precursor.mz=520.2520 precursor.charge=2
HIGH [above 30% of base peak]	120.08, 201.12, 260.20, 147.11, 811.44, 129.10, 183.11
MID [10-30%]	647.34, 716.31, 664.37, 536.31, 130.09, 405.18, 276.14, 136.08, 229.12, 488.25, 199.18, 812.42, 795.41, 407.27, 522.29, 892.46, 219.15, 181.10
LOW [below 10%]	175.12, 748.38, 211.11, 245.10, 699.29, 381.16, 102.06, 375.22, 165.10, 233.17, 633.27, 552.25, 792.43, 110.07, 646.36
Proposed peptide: M(+15.99)PSWFDIK (prob. 99%)
Theoretical neutral mass: 1038.4845 Da
Bonds covered: 6 of 7
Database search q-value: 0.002
Order not fixed by the main ion series: S3-W4
Interpreted peaks: imm(F) at 120.08 | y1-H2O at 129.10 | y1-NH3 at 130.09 | y1 at 147.11 | b2-CH4SO at 181.10 | b2 at 245.10 | y2 at 260.20 | y3 at 375.22 | parent-CH4SO++ at 488.25 | y4 at 522.29 | int PSWFD at 633.27 | b6-CH4SO at 716.31 | y6 at 795.41 | y7 at 892.46

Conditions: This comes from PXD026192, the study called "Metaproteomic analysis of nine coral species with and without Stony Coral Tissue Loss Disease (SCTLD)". Recorded for this sample: organism: Pseudodiploria clivosa; material: coral nubbin (tissue with skeleton). The digestion used trypsin. MS instrument: Orbitrap Fusion Lumos.